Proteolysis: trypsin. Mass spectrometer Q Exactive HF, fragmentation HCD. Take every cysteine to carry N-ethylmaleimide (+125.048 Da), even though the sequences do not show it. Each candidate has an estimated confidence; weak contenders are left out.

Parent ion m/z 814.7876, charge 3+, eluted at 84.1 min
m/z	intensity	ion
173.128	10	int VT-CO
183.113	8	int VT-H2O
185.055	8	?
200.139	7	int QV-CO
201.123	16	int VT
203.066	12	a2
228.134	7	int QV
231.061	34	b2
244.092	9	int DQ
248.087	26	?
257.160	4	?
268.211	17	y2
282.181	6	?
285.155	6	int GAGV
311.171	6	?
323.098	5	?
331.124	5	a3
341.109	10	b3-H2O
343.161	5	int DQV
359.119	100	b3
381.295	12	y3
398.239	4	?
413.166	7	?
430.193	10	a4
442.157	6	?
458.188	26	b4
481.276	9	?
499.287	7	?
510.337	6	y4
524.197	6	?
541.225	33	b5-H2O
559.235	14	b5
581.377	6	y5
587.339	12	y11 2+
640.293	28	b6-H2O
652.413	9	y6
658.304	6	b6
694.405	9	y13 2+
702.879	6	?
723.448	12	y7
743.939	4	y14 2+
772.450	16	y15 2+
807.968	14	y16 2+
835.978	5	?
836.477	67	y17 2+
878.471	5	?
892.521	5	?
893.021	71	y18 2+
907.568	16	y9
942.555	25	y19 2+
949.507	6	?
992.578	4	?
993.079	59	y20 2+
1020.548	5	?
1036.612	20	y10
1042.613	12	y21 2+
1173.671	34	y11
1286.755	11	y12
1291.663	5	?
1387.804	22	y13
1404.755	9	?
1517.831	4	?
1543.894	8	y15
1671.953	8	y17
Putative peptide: DDQVTVIGAGVTLHEALAAAELLK(+8.01), highly likely
PTMs: a heavy SILAC label on K24
Theoretical neutral mass: 2441.3257 Da
Mass error: +6.2 ppm
Matched intensity: 85%
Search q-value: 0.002
Precursor neutral mass: 2441.341 Da
Order not shown by the fragments: A16-L17, L23-K24